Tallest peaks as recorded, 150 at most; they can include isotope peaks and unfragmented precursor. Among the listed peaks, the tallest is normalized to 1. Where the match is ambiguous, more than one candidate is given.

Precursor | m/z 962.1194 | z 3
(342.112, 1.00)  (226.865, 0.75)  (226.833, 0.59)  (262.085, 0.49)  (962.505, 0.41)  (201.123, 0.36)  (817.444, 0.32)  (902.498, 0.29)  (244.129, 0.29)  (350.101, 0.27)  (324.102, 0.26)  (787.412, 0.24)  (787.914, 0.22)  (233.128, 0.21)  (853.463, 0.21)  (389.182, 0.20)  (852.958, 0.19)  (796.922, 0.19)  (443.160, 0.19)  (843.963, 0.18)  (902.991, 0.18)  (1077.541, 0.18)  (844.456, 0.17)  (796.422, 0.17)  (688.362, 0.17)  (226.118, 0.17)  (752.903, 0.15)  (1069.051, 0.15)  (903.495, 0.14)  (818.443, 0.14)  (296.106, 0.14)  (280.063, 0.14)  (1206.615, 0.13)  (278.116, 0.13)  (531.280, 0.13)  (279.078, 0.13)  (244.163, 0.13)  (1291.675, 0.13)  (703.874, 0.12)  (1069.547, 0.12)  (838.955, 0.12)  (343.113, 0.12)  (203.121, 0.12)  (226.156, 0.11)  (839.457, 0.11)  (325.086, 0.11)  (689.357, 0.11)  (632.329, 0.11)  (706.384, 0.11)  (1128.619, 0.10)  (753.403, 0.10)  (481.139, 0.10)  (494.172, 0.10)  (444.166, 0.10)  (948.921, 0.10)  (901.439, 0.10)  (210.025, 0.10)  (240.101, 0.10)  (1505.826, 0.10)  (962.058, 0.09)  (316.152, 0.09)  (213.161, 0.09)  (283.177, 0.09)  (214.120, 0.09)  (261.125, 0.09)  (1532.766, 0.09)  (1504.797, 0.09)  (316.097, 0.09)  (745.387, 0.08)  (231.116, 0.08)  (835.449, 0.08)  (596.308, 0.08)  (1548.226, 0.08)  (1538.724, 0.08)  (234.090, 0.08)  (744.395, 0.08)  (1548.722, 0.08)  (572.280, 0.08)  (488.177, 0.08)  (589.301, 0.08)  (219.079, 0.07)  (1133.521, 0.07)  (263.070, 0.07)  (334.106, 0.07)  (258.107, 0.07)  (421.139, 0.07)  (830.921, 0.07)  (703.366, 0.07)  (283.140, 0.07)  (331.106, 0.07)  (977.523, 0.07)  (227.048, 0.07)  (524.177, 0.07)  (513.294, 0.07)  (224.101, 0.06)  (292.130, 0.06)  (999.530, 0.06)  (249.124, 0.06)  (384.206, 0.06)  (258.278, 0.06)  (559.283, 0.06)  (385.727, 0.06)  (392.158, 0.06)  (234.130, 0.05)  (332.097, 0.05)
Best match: TVDKSTGKPTLYNVSLVMSDM(+15.99)ASTC(+57.02)Y
How sure: 90%
Other possibilities: TVDKSTGKPTLYNVSLVM(+15.99)SDMASTC(+57.02)Y, 10%
Modifications: oxidation on M21 and carbamidomethylation on C25
Formula: C122H198N30O44S3
Backbone bonds with an ion: 15 of 25
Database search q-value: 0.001
Precursor neutral mass: 2883.336 Da
Order not fixed by the main ion series: T1-V2, K4-S5, G7-K8, P9-L11, M18-D20, M21-S23, C25-Y26
Fragment ions (best match):
342.112	y2
201.123	b2
817.444	b8
902.498	b17^2
350.101	int. SDM(+15.99)
324.102	y2-18
787.412	b15-18^2
787.914	b15-18^2+i
853.463	b16^2+i
852.958	b16^2
796.922	b15^2+i
443.160	y3
843.963	b16-18^2
796.422	b15^2
688.362	int. PTLYNV
752.903	b14^2
1069.051	b20^2
818.443	b8+i
531.280	b5
1291.675	b12
1069.547	b20^2+i
343.113	y2+i
632.329	b6
1128.619	b11
753.403	b14^2+i
481.139	int. MSDM(+15.99)
444.166	y3+i
316.152	b3
283.177	int. GKP
1504.797	b14
316.097	int. MSD-18
744.395	b14-17^2
589.301	int. PTLYN
334.106	int. MSD
421.139	int. SDM(+15.99)A
703.366	b13^2

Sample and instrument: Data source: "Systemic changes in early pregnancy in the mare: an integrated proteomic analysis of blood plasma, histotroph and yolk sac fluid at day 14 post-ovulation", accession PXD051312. The biological material was derived from Equus caballus. The study examines systemic proteome changes in early equine pregnancy by comparing blood plasma from pregnant and non-pregnant Thoroughbred mares at day 14 after ovulation. Plasma results were aligned with proteomes of uterine fluid (histotroph) and conceptus yolk sac fluid from 14-day pregnant mares. Plasma lysed in Na2CO3 with inhibitors, sonicated, urea/thiourea denatured, reduced (DTT), alkylated (iodoacetamide), Lys-C/trypsin digested, lipids precipitated with formic acid, desalted; processed in batches of 12; LC-MS/MS on Orbitrap (Exactive Plus / Exploris 480). Recorded for this sample: health: non-pregnant; time: day 14 post-ovulation. The enzyme used for digestion was trypsin. Peptide fragmentation: HCD.